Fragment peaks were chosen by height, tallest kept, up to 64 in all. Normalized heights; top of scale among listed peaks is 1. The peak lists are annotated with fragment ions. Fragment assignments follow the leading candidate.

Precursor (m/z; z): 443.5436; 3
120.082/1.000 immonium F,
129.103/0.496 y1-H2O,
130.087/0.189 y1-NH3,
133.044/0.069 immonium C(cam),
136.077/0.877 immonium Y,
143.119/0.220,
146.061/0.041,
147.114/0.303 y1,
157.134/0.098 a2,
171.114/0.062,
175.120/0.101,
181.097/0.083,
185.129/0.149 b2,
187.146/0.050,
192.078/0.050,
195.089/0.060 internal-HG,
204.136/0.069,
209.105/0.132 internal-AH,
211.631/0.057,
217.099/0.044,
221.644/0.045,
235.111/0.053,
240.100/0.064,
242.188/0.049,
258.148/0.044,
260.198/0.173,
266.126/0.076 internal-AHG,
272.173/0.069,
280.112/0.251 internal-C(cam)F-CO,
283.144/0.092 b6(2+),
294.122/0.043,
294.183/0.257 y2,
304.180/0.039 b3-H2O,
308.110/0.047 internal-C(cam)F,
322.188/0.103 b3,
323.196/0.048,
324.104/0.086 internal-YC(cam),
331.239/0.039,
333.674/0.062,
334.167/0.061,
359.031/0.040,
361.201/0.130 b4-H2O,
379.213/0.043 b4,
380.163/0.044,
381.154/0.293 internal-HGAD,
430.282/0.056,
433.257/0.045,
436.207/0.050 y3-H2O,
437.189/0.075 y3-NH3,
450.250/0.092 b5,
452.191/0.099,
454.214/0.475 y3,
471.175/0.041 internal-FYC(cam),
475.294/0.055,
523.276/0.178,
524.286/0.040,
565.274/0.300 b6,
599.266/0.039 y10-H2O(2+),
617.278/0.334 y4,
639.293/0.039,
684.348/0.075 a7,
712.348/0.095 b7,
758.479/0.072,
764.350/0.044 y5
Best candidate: LAHGADFYC(cam)FK (0.99)
PTMs: carbamidomethylation on C9
Calculated monoisotopic mass: 1327.6019 Da
Mass error: +5.3 ppm
Matched intensity: 75%
Bonds covered: 9 of 10
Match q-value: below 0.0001
Measured neutral mass: 1327.609 Da
Order not shown by the fragments: L1-A2

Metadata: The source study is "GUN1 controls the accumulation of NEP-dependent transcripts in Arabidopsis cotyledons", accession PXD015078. Sample source (organism): Arabidopsis thaliana. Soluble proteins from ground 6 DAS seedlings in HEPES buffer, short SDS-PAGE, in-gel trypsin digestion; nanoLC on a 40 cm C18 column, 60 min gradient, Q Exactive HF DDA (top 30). Experimental condition: strain: Col-0; genotype: wild type; material: seedlings (cotyledons); treatment: lincomycin; time: 6 days after sowing; extract: soluble protein fraction. Digestion protease: trypsin.